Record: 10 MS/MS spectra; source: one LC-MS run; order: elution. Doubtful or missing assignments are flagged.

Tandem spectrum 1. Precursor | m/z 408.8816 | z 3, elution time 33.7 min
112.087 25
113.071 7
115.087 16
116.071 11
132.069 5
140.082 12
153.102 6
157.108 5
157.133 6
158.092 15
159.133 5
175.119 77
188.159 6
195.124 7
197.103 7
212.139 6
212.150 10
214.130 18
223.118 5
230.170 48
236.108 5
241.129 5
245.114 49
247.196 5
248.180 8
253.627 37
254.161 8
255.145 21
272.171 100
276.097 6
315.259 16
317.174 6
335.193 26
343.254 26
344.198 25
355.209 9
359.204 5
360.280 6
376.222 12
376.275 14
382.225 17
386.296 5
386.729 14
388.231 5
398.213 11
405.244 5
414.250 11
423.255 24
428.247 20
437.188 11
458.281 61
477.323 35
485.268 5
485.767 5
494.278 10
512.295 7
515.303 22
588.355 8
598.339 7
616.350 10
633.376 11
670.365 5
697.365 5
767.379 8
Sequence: [+229.1629]-IDGTRT[+79.9663]PR [firm]
Intensity explained: 53%
Bonds covered: 7 of 7
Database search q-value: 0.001
Order not shown by the fragments: none
Assignments: 112.087 -> imm. R-NH3; 157.108 -> y1-H2O; 158.092 -> y1-NH3; 175.119 -> y1; 230.170 -> intact tag; 254.161 -> y2-H2O; 255.145 -> y2-NH3; 272.171 -> y2; 315.259 -> a1; 335.193 -> y6-H3PO4++; 343.254 -> b1; 355.209 -> y3-H3PO4; 376.222 -> precursor-H3PO4+++; 386.729 -> b5++; 428.247 -> b6-H3PO4++; 458.281 -> b2; 515.303 -> b3; 588.355 -> a4; 598.339 -> b4-H2O; 616.350 -> b4

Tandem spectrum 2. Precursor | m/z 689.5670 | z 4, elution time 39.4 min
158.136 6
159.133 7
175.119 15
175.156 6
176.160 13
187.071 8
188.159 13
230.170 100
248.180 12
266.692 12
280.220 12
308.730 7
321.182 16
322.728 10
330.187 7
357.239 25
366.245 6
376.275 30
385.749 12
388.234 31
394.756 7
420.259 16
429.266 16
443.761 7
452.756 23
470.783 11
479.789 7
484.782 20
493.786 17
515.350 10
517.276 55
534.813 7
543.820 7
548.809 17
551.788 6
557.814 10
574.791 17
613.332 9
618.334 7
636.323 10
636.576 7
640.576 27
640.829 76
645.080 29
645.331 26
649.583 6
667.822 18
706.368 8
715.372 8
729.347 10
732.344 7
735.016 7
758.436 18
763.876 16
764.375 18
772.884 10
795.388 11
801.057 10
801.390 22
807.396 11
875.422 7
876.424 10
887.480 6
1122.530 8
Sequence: [+229.1629]-K[+229.1629]GS[+79.9663]GS[+79.9663]EQEGEDEEGGERK[+229.1629] [firm]
Intensity explained: 37%
Bonds covered: 9 of 17
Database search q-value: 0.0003
Order not shown by the fragments: K1-G2, S3-Q7, G9-E10, G14-E16
Assignments: 230.170 -> intact tag; 266.692 -> y2++; 322.728 -> b2++; 357.239 -> b3-H3PO4++; 376.275 -> y1; 385.749 -> b4-H3PO4++; 388.234 -> y5++; 452.756 -> y6++; 515.350 -> y2-NH3; 517.276 -> y7++; 574.791 -> y8++; 667.822 -> y10++; 732.344 -> y11++; 758.436 -> y5-NH3; 887.480 -> y6-NH3

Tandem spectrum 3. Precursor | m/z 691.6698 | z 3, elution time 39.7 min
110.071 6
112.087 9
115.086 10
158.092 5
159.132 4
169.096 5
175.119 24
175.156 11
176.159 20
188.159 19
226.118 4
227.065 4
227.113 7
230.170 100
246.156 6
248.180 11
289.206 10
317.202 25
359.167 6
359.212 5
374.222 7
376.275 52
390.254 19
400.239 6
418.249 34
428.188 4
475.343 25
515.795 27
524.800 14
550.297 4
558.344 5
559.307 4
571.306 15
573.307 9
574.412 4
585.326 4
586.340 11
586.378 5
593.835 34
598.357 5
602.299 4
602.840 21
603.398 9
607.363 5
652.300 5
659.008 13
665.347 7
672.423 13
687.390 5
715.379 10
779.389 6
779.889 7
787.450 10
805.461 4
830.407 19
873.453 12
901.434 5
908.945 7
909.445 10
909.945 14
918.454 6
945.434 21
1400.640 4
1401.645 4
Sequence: [+229.1629]-STPAEDDSRDS[+79.9663]QVK[+229.1629] [good] / [+229.1629]-STPAEDDS[+79.9663]RDSQVK[+229.1629] [speculative]
Intensity explained: 58%
Bonds covered: 10 of 13
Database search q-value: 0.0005
Order not shown by the fragments: P3-A4, S8-D10
Assignments (best match): 112.087 -> imm. R-NH3; 169.096 -> int PA; 230.170 -> intact tag; 289.206 -> a1; 317.202 -> b1; 359.167 -> int DSR; 376.275 -> y1; 390.254 -> a2; 400.239 -> b2-H2O; 418.249 -> b2; 475.343 -> y2; 515.795 -> y7-H3PO4++; 558.344 -> a4; 573.307 -> y8-H3PO4++; 586.340 -> b4; 586.378 -> y3-NH3; 603.398 -> y3; 652.300 -> b10++; 659.008 -> precursor-H3PO4+++; 672.423 -> y4-H3PO4; 687.390 -> a5; 715.379 -> b5; 779.389 -> y12-H3PO4++; 779.889 -> y12-H3PO4++ iso1; 787.450 -> y5-H3PO4; 830.407 -> b6; 945.434 -> b7

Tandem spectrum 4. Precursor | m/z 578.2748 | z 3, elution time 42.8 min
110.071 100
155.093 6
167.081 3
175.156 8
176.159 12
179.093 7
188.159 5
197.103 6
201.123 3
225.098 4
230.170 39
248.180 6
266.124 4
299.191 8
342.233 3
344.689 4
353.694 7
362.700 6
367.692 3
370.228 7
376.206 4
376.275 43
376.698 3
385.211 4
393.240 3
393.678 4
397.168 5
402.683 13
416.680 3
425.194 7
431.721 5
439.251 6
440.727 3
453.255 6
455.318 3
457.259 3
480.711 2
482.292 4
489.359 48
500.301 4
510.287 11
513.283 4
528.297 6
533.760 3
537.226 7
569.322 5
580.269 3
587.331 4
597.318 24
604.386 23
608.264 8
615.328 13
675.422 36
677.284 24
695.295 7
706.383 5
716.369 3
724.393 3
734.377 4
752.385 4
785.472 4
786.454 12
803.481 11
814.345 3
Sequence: [+229.1629]-S[+79.9663]ASAS[+79.9663]HQADIK[+229.1629] [good]
Intensity explained: 58%
Bonds covered: 6 of 10
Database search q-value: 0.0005
Order not shown by the fragments: A2-H6
Assignments: 110.071 -> imm. H; 230.170 -> intact tag; 266.124 -> int HQ; 370.228 -> b2-H3PO4; 376.275 -> y1; 393.240 -> y5-H2O++; 397.168 -> b1; 416.680 -> b6-H3PO4++; 457.259 -> b3-H3PO4; 480.711 -> b7-H3PO4++; 489.359 -> y2; 528.297 -> b4-H3PO4; 537.226 -> b3-H2O; 604.386 -> y3; 608.264 -> b4-H2O; 675.422 -> y4; 695.295 -> b5-H3PO4; 785.472 -> y5-H2O; 786.454 -> y5-NH3; 803.481 -> y5

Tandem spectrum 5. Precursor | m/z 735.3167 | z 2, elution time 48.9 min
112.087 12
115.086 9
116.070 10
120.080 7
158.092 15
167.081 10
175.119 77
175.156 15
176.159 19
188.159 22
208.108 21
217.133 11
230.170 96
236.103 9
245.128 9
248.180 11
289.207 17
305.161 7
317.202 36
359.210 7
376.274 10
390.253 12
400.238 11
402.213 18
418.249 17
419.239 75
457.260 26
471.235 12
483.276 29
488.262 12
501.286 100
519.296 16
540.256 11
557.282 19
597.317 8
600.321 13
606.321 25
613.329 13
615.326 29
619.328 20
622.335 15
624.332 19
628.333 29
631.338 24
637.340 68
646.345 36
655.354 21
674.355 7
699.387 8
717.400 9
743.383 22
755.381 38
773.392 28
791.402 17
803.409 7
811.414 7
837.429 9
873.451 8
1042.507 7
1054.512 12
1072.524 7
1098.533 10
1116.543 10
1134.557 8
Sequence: [+229.1629]-STT[+79.9663]PTSS[+79.9663]PFR [tentative] / [+229.1629]-STTPTS[+79.9663]S[+79.9663]PFR [speculative] / [+229.1629]-STTPT[+79.9663]SS[+79.9663]PFR [speculative]
Assignments (best match): 112.087 -> imm. R-NH3; 120.080 -> imm. F; 158.092 -> y1-NH3; 175.119 -> y1; 230.170 -> intact tag; 289.207 -> a1; 305.161 -> y2-NH3; 317.202 -> b1; 390.253 -> a2; 400.238 -> b2-H2O; 402.213 -> y3-NH3; 418.249 -> b2; 419.239 -> y3; 488.262 -> y4-H3PO4; 501.286 -> b3-H3PO4; 699.387 -> b5-H3PO4; 773.392 -> y7-H3PO4

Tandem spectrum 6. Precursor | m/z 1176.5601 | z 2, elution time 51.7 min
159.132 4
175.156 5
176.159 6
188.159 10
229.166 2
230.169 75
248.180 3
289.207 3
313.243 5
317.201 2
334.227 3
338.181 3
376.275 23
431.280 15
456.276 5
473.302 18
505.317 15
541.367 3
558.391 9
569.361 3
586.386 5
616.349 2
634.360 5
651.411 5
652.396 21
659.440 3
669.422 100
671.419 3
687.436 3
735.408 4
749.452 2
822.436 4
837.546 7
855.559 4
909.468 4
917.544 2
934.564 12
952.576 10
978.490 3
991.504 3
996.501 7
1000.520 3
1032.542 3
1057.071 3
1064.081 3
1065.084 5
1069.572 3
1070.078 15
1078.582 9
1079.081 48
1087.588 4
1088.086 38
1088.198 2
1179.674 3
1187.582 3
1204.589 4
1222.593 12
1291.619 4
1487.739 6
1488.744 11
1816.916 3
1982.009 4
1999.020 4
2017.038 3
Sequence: [+229.1629]-SRLT[+79.9663]PVS[+79.9663]PESSSTEEK[+229.1629] [firm]
Intensity explained: 52%
Bonds covered: 11 of 15
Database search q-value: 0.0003
Order not shown by the fragments: T4-S7, P8-E9
Assignments: 230.169 -> intact tag; 289.207 -> a1; 317.201 -> b1; 376.275 -> y1; 456.276 -> b2-NH3; 473.302 -> b2; 505.317 -> y2; 558.391 -> a3; 569.361 -> b3-NH3; 586.386 -> b3; 616.349 -> y3-H2O; 634.360 -> y3; 669.422 -> b4-H3PO4; 735.408 -> y4; 822.436 -> y5; 909.468 -> y6; 978.490 -> y7-H2O; 996.501 -> y7; 1032.542 -> b7-H3PO4; 1204.589 -> y9-H2O; 1222.593 -> y9; 1291.619 -> y10-H3PO4; 1487.739 -> y12-H3PO4

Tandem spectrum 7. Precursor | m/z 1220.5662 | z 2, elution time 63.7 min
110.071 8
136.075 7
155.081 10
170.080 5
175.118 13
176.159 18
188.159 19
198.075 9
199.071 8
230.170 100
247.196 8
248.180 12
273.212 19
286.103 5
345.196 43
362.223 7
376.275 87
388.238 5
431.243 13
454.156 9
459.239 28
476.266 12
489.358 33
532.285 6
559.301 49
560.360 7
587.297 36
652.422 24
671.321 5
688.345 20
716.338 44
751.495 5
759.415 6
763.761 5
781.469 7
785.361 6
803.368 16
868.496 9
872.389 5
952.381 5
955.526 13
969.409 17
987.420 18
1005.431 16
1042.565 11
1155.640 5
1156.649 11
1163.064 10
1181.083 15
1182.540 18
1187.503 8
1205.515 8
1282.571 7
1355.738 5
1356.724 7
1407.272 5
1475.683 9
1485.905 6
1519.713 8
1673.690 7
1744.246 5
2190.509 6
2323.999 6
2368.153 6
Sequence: [+229.1629]-DNQESS[+79.9663]DAELSSSEYIK[+229.1629] [good]
Intensity explained: 60%
Bonds covered: 13 of 16
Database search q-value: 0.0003
Order not shown by the fragments: S6-E9
Assignments: 136.075 -> imm. Y; 230.170 -> intact tag; 345.196 -> b1; 376.275 -> y1; 431.243 -> a2; 459.239 -> b2; 489.358 -> y2; 559.301 -> a3; 587.297 -> b3; 652.422 -> y3; 688.345 -> a4; 716.338 -> b4; 781.469 -> y4; 785.361 -> b5-H2O; 803.368 -> b5; 868.496 -> y5; 872.389 -> b6-H3PO4; 955.526 -> y6; 987.420 -> b7-H3PO4; 1042.565 -> y7; 1155.640 -> y8; 1187.503 -> b9-H3PO4

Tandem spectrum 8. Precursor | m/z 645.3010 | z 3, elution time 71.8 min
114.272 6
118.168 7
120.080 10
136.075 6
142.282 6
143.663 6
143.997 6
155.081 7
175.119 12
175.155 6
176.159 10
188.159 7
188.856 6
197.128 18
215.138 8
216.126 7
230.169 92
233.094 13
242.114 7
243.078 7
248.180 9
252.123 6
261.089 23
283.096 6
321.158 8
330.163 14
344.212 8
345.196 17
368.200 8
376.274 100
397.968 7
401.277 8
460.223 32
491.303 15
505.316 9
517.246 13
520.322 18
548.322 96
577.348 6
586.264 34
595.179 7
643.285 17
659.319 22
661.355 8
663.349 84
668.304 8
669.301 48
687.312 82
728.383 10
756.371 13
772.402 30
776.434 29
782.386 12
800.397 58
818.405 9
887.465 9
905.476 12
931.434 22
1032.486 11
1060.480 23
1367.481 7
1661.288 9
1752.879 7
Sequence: [+229.1629]-DDGS[+79.9663]TLMEIDGDK[+229.1629] [fair] / [+229.1629]-DDGST[+79.9663]LMEIDGDK[+229.1629] [speculative]
Assignments (best match): 197.128 -> int TL-H2O; 215.138 -> int TL; 230.169 -> intact tag; 233.094 -> int ME-CO; 243.078 -> int ME-H2O; 261.089 -> int ME; 345.196 -> b1; 376.274 -> y1; 460.223 -> b2; 491.303 -> y2; 517.246 -> b3; 548.322 -> y3; 586.264 -> b4-H3PO4; 663.349 -> y4; 687.312 -> b5-H3PO4; 776.434 -> y5; 800.397 -> b6-H3PO4; 887.465 -> y6-H2O; 905.476 -> y6; 931.434 -> b7-H3PO4; 1060.480 -> b8-H3PO4

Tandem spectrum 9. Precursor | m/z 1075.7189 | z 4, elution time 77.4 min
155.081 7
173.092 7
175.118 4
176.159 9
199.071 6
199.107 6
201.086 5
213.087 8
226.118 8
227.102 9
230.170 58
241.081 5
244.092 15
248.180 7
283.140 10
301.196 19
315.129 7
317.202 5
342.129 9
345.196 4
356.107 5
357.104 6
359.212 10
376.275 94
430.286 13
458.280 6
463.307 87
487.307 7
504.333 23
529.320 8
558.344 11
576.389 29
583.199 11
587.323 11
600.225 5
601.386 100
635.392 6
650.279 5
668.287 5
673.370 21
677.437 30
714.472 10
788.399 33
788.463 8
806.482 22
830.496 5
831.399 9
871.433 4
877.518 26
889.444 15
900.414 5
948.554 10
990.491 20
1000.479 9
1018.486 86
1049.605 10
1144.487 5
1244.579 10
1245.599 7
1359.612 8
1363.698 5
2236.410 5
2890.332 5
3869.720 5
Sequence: [+229.1629]-SLQDDTEPENGS[+79.9663]DISS[+79.9663]AENEQTEADQATAAETLSK[+229.1629] [speculative] / [+229.1629]-SLQDDTEPENGS[+79.9663]DISSAENEQT[+79.9663]EADQATAAETLSK[+229.1629] [speculative] / [+229.1629]-SLQDDTEPENGSDIS[+79.9663]S[+79.9663]AENEQTEADQATAAETLSK[+229.1629] [speculative] / [+229.1629]-SLQDDTEPENGS[+79.9663]DIS[+79.9663]SAENEQTEADQATAAETLSK[+229.1629] [speculative]
Assignments (best match): 155.081 -> int AT-H2O; 173.092 -> int AT; 199.107 -> int EP-CO; 201.086 -> int AE; 227.102 -> int EP; 230.170 -> intact tag; 244.092 -> int QD; 315.129 -> int AEN; 317.202 -> b1; 376.275 -> y1; 430.286 -> b2; 463.307 -> y2; 558.344 -> b3; 576.389 -> y3; 673.370 -> b4; 677.437 -> y4; 788.399 -> b5; 788.463 -> y5-H2O; 806.482 -> y5; 871.433 -> b6-H2O; 877.518 -> y6; 889.444 -> b6; 948.554 -> y7; 990.491 -> a7; 1000.479 -> b7-H2O; 1018.486 -> b7; 1049.605 -> y8; 1244.579 -> b9; 1359.612 -> y23++

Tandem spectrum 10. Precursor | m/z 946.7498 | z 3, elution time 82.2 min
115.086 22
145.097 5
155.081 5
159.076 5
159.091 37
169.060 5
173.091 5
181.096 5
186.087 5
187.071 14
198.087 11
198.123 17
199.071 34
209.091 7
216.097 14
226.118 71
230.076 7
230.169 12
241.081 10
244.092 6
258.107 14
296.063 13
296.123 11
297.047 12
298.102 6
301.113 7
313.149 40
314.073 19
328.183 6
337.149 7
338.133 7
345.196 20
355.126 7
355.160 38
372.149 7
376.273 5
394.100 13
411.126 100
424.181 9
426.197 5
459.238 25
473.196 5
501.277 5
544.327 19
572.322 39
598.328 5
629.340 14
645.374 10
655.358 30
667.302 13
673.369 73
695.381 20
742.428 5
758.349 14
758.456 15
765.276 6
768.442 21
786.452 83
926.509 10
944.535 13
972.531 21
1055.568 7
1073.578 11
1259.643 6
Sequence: [+229.1629]-DNLTLWTADNAGEEGGEAPQEPQS[+79.9663] [good]
Intensity explained: 80%
Bonds covered: 11 of 23
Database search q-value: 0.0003
Order not shown by the fragments: A8-D9, N10-A18, P19-E21, Q23-S24
Assignments: 145.097 -> int TA-CO; 155.081 -> int TA-H2O; 159.076 -> int AD-CO; 159.091 -> imm. W; 173.091 -> int TA; 186.087 -> int NA; 187.071 -> int AD; 198.123 -> int PQ-CO; 216.097 -> y2-H3PO4; 226.118 -> int PQ; 230.076 -> int DN; 230.169 -> intact tag; 244.092 -> int EGG; 258.107 -> int QE; 296.063 -> y2-H2O; 297.047 -> y2-NH3; 301.113 -> int ADN; 313.149 -> y3-H3PO4; 314.073 -> y2; 337.149 -> int PQE-H2O; 345.196 -> b1; 355.160 -> int PQE; 372.149 -> int ADNA; 394.100 -> y3-NH3; 411.126 -> y3; 426.197 -> int EAPQ; 459.238 -> b2; 544.327 -> a3; 572.322 -> b3; 645.374 -> a4; 655.358 -> b4-H2O; 667.302 -> y6-H3PO4; 673.369 -> b4; 758.456 -> a5; 765.276 -> y6; 768.442 -> b5-H2O; 786.452 -> b5; 944.535 -> a6; 972.531 -> b6; 1055.568 -> b7-H2O; 1073.578 -> b7; 1259.643 -> b9

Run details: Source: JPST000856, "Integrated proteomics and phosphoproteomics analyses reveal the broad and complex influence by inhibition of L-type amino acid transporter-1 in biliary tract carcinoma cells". The sample analysed here came from Homo sapiens. Digest: trypsin. Source instrument: Q Exactive.